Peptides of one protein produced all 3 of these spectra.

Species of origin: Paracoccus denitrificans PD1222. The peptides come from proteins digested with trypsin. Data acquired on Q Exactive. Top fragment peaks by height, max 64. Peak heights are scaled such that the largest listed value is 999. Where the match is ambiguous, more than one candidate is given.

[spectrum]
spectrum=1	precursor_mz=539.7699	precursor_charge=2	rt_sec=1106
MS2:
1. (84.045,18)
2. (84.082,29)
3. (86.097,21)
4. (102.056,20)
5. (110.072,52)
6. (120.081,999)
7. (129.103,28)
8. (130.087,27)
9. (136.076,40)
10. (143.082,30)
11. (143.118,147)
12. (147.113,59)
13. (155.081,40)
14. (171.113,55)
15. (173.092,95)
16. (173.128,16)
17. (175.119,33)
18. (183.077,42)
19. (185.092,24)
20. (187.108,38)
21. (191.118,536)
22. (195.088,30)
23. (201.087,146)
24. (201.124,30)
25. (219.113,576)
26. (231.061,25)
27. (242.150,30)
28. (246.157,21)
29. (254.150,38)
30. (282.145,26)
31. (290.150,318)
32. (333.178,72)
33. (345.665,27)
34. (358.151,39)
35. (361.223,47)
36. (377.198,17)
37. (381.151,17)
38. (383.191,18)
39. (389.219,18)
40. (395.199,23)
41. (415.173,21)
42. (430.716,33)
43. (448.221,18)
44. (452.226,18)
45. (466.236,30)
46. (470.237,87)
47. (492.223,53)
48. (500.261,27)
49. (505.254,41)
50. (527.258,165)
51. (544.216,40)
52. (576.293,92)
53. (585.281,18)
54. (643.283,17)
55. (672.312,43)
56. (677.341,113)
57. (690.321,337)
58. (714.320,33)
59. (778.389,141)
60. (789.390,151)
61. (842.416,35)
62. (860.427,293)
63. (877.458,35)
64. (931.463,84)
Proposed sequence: FAAVYGHGEK - 0.99
Fragment assignments: 84.05 -> immonium E-18 | 84.08 -> immonium K-17 | 102.06 -> immonium E | 110.07 -> immonium H | 120.08 -> immonium F | 129.10 -> y_1-18 | 130.09 -> y_1-17 | 136.08 -> immonium Y | 143.08 -> internal AA | 143.12 -> internal AV-28 | 147.11 -> y_1 | 171.11 -> internal AV | 191.12 -> a_2 | 195.09 -> internal GH | 219.11 -> b_2 | 242.15 -> internal AAV | 290.15 -> b_3 | 333.18 -> y_3 | 345.67 -> y_6^2 | 358.15 -> internal YGH | 361.22 -> a_4 | 381.15 -> internal GHGE | 389.22 -> b_4 | 395.20 -> y_7^2 | 415.17 -> internal YGHG | 430.72 -> y_8^2 | 452.23 -> y_4-18 | 466.24 -> y_9^2 | 470.24 -> y_4 | 527.26 -> y_5 | 672.31 -> y_6-18 | 690.32 -> y_6 | 789.39 -> y_7 | 842.42 -> y_8-18 | 860.43 -> y_8 | 931.46 -> y_9

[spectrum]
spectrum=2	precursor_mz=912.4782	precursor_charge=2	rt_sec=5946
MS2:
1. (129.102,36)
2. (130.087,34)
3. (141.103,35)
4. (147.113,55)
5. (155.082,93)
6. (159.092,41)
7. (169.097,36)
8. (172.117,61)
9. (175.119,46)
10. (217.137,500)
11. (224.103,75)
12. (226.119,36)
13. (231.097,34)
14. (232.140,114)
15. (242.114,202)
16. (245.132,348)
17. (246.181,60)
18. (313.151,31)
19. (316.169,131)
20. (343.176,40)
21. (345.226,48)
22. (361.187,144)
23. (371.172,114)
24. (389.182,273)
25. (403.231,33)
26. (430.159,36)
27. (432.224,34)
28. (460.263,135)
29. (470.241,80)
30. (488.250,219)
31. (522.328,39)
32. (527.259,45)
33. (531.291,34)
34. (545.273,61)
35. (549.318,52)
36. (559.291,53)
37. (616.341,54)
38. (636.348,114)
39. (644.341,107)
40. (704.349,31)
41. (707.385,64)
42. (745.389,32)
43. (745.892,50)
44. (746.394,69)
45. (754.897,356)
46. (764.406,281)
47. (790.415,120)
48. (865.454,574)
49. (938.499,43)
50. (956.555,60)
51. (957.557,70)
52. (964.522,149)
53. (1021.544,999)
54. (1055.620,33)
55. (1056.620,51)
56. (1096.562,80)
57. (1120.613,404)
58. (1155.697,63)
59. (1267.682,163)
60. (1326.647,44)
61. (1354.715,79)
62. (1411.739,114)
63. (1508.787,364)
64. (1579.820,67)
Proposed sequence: MIAPGSFVGVTGASGFIGR - 0.99
Fragment assignments: 141.10 -> internal AP-28 | 155.08 -> internal PG | 169.10 -> internal AP | 175.12 -> y_1 | 217.14 -> a_2 | 224.10 -> internal PGS-18 | 226.12 -> internal APG | 232.14 -> y_2 | 242.11 -> internal PGS | 245.13 -> b_2 | 313.15 -> internal APGS | 316.17 -> b_3 | 345.23 -> y_3 | 389.18 -> internal PGSF | 403.23 -> internal FVGV | 470.24 -> b_5 | 488.25 -> internal PGSFV | 545.27 -> internal PGSFVG | 549.32 -> y_5 | 636.35 -> y_6 | 704.35 -> b_7 | 707.39 -> y_7 | 745.89 -> y_16-18^2 | 746.39 -> y_8-18 | 754.90 -> y_16^2 | 764.41 -> y_8 | 790.42 -> y_17^2 | 865.45 -> y_9 | 964.52 -> y_10 | 1021.54 -> y_11 | 1120.61 -> y_12 | 1267.68 -> y_13 | 1354.72 -> y_14 | 1411.74 -> y_15 | 1508.79 -> y_16 | 1579.82 -> y_17
Probably mixed in: GADDAWFTEDGFVTEGTSNNTYIVK (3+), giving 147.11 -> y_1 | 246.18 -> y_2 | 430.16 -> b_5 | 522.33 -> y_4 | 938.50 -> y_8 | 1096.56 -> y_10 | 1326.65 -> y_12

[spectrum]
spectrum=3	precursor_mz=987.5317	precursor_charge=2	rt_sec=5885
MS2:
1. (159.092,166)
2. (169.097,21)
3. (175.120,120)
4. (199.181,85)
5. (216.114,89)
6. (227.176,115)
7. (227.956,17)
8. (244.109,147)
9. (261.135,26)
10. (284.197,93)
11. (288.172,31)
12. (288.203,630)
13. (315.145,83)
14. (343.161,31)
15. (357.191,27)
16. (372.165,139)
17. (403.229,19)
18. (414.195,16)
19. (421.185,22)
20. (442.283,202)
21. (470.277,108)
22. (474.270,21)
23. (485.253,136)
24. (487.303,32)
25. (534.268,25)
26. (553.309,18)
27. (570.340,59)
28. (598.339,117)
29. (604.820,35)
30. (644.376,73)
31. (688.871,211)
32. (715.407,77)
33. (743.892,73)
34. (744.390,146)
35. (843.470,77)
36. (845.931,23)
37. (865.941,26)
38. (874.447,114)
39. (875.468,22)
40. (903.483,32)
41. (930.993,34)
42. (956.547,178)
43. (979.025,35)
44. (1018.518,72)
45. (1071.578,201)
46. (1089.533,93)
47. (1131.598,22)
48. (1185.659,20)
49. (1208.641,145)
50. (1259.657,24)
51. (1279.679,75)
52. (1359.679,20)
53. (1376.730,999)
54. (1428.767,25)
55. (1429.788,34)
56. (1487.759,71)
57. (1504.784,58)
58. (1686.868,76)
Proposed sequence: ILGWQPAHDLQAGLADLR - 0.99
Fragment assignments: 159.09 -> immonium W | 169.10 -> internal PA | 175.12 -> y_1 | 199.18 -> a_2 | 216.11 -> internal GW-28 | 227.18 -> b_2 | 244.11 -> internal GW | 284.20 -> b_3 | 288.20 -> y_2 | 315.15 -> internal WQ | 357.19 -> internal LGW | 372.17 -> internal GWQ | 403.23 -> y_3 | 421.19 -> internal PAHD | 442.28 -> a_4 | 470.28 -> b_4 | 474.27 -> y_4 | 485.25 -> internal LGWQ | 534.27 -> internal PAHDL | 570.34 -> a_5 | 598.34 -> b_5 | 604.82 -> y_11^2 | 644.38 -> y_6 | 688.87 -> y_13^2 | 715.41 -> y_7 | 743.89 -> y_14-18^2 | 744.39 -> y_14-17^2 | 843.47 -> y_8 | 845.93 -> y_15^2 | 865.94 -> y_16-17^2 | 874.45 -> y_16^2 | 903.48 -> b_8 | 930.99 -> y_17^2 | 956.55 -> y_9 | 979.03 -> precursor-17^2 | 1018.52 -> b_9 | 1071.58 -> y_10 | 1131.60 -> b_10 | 1208.64 -> y_11 | 1259.66 -> b_11 | 1279.68 -> y_12 | 1376.73 -> y_13 | 1487.76 -> y_14-17 | 1504.78 -> y_14 | 1686.87 -> b_16

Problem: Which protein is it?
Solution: NAD-dependent epimerase/dehydratase (Pden_3553, A1B7X9).

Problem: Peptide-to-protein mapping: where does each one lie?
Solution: MIAPGSFVGVTGASGFIGR (1-19), FAAVYGHGEK (162-171), ILGWQPAHDLQAGLADLR (275-292).

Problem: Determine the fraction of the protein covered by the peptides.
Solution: The protein has 302 residues and they cover 47 of them (16%).